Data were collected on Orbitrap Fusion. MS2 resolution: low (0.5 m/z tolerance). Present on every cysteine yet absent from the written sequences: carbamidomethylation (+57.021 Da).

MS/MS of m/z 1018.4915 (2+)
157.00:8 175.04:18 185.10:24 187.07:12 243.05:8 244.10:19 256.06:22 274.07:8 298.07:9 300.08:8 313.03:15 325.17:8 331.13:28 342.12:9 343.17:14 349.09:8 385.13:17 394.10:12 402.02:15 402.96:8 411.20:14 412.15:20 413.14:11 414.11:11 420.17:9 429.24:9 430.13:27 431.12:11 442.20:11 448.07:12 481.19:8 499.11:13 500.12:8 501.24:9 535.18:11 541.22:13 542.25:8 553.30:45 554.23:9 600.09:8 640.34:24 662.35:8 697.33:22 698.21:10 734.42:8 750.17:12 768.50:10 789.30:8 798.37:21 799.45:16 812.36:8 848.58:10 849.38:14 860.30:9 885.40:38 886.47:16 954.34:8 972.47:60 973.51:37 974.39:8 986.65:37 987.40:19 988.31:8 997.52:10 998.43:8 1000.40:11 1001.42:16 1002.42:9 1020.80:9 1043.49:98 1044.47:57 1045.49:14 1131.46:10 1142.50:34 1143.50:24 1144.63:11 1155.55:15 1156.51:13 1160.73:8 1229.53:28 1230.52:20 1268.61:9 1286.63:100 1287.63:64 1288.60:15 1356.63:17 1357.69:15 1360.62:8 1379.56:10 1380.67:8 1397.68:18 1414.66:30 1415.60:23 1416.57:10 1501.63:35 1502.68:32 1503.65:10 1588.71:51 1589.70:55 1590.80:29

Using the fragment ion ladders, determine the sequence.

The precursor's neutral mass is 2034.968 Da, given m/z 1018.4915 and charge 2+.

Here is the y series, read from the C-terminus and starting from water plus a proton (19.018):
y(n) 185.10: +166.08 = an unread stretch
y(n) 298.07: +112.97 = L/I
y(n) 385.13: +87.06 = S
y(n) 553.30: +168.17 = a gap (could be A + P, in either order)
y(n) 640.34: +87.04 = S
y(n) 697.33: +56.99 = G
y(n) 798.37: +101.04 = T
y(n) 885.40: +87.03 = S
y(n) 972.47: +87.07 = S
y(n) 1043.49: +71.02 = A
y(n) 1142.50: +99.01 = V
y(n) 1229.53: +87.03 = S
y(n) 1286.63: +57.10 = G
y(n) 1414.66: +128.03 = K/Q
y(n) 1501.63: +86.97 = S
y(n) 1588.71: +87.08 = S
Gap between the last y ion and the whole peptide (MH+): 447.27 = an unread stretch

Beginning at a proton (1.007), read the b ions from the N-terminus:
b2 175.04: +174.03 = a gap consistent with S + S
b4 349.09: +174.05 = a gap consistent with S + S
b5 448.07: +98.98 = V
b6 535.18: +87.11 = S
b8 750.17: +214.99 = a gap (could be K/Q + S, or N + T, in either order)

That gives (174.03 Da)(174.05 Da)VSS(K/Q)GSVASSTGS(168.17 Da)SL(166.08 Da); these steps do not settle the rest. L = Leu or Ile.

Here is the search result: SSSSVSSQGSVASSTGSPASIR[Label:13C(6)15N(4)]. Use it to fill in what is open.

Gap 174.03 -> SS (174.064)
Gap 174.05 -> SS (174.064)
Gap 168.17 -> PA (168.090)
Gap 166.08 -> R[Label:13C(6)15N(4)] (166.109)
Total: 2034.969 Da calculated, 2034.968 Da from the precursor.

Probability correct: 0.99
What each peak is: b2-H2O at 157.00 | b2 at 175.04 | y1 at 185.10 | b3-H2O at 244.10 | y2 at 298.07 | b4-H2O at 331.13 | b4 at 349.09 | y3 at 385.13 | a5 at 420.17 | b5-H2O at 430.13 | b5-H2O isotope at 431.12 | b5 at 448.07 | b6 at 535.18 | y5 at 553.30 | y5 isotope at 554.23 | y6 at 640.34 | y7 at 697.33 | y7 isotope at 698.21 | b8 at 750.17 | b9-H2O at 789.30 | y8 at 798.37 | y9 at 885.40 | y9 isotope at 886.47 | y10-H2O at 954.34 | y10 at 972.47 | y10 isotope at 973.51 | y11 at 1043.49 | y11 isotope at 1044.47 | y12 at 1142.50 | y12 isotope at 1143.50 | y13 at 1229.53 | y13 isotope at 1230.52 | y14-H2O at 1268.61 | y14 at 1286.63 | y14 isotope at 1287.63 | b16-NH3 at 1379.56 | b16-NH3 isotope at 1380.67 | y15-NH3 at 1397.68 | y15 at 1414.66 | y15 isotope at 1415.60 | y16 at 1501.63 | y16 isotope at 1502.68 | y17 at 1588.71 | y17 isotope at 1589.70